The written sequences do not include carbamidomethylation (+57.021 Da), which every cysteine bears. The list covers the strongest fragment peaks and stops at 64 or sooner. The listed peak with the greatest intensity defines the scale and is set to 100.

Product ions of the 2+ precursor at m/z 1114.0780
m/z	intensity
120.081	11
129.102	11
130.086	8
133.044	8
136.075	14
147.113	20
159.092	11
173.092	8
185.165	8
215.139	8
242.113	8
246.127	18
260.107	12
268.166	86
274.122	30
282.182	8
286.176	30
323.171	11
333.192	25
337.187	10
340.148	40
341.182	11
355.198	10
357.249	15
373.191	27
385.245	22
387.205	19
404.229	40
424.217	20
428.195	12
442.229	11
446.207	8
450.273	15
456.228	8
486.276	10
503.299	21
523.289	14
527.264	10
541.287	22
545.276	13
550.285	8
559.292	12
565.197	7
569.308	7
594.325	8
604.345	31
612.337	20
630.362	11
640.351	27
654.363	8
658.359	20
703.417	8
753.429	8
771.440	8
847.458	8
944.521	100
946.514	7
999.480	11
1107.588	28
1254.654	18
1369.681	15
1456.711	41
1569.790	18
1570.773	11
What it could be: {"ATLVCLISDFYPGSVTVAWK": "99%"}
Mods: only the fixed ones
Theoretical neutral mass: 2226.1395 Da
Matched intensity: 74%
Backbone bonds with an ion: 16 of 19
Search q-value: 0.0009
Residues whose order the peaks leave open: A1-T2, P12-S14
Ions assigned:
imm F: 120.081
y1-H2O: 129.102
y1-NH3: 130.086
imm C(cam): 133.044
imm Y: 136.075
y1: 147.113
imm W: 159.092
b2: 173.092
int TL: 215.139
int PGS: 242.113
int CL-CO: 246.127
int VC: 260.107
b3-H2O: 268.166
int CL: 274.122
b3: 286.176
y2: 333.192
int PGSV: 341.182
a4: 357.249
int LVC: 373.191
b4: 385.245
y3-NH3: 387.205
y3: 404.229
int PGSVT: 442.229
y4-NH3: 486.276
y4: 503.299
b5-H2O: 527.264
b5: 545.276
y5: 604.345
a6: 630.362
b6-H2O: 640.351
b6: 658.359
y6: 703.417
b7-H2O: 753.429
b7: 771.440
y9: 944.521
y10: 1107.588
y11: 1254.654
y12: 1369.681
y13: 1456.711
y14: 1569.790

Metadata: Proteolytic enzyme: trypsin. Analysis was carried out on Q Exactive HF.